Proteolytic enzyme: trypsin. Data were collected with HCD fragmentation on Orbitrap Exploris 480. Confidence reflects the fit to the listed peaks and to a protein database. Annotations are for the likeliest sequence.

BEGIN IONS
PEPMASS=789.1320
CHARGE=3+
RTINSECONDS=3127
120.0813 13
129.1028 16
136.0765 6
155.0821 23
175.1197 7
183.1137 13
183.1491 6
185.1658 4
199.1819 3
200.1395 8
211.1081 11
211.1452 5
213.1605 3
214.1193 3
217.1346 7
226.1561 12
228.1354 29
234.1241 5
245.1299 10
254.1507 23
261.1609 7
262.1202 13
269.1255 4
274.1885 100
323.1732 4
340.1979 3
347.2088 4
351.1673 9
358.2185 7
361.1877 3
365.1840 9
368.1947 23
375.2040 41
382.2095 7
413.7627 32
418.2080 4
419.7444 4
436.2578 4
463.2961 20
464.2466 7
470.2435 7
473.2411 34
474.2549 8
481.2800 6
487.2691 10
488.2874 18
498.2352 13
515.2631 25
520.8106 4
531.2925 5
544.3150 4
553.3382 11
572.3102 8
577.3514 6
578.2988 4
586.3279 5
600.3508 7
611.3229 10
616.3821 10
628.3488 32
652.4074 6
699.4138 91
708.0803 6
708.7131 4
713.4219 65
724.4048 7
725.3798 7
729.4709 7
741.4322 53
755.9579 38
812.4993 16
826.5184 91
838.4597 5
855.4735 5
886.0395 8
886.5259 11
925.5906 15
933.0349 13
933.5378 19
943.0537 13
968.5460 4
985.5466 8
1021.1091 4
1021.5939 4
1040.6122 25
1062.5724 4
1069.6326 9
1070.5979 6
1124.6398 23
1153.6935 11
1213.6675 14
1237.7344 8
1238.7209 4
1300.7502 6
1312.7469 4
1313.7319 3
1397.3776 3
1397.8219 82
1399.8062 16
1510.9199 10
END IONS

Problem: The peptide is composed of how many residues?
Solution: Its length is 21 residues.

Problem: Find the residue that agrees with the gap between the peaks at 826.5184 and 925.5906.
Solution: Taking the difference yields 99.0722, in agreement with valine (V), residue mass 99.0684.

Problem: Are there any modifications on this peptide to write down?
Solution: No.

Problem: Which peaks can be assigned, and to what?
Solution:
120.08 F immonium
155.08 int PG
175.12 y1
183.15 int IP-28
200.14 a2
211.11 b2-17
211.15 int IP
214.12 int VN
217.13 int PF-28
228.14 b2
234.12 int NF-28
245.13 int PF
254.15 int PGV
261.16 int FI
262.12 int NF
269.13 int NPG
274.19 y2
361.19 int VNF
365.18 b4-17
368.19 int NPGV
375.20 int NFI
382.21 b4
413.76 y7^2
418.21 int GVNF
463.30 y8^2
464.25 b5-17
473.24 int PFID
481.28 b5
488.29 y4
515.26 int PGVNF
520.81 y9^2
553.34 int PIKVD
572.31 int PFIDV
577.35 y10^2
578.30 b6-17
616.38 y5
628.35 int PGVNFI
652.41 int PIKVDV
699.41 y12^2
713.42 y19^3
729.47 y6
755.96 y13^2
812.50 y14^2
826.52 y7
838.46 b8-17
855.47 b8
886.04 y15^2
925.59 y8
943.05 y16^2
968.55 b9
1021.11 y18^2
1040.61 y9
1069.63 y19^2
1153.69 y10
1300.75 y11
1397.82 y12
1510.92 y13

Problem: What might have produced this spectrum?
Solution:
#1 LNPGVNFIIPFIDVPIKVDVR	confident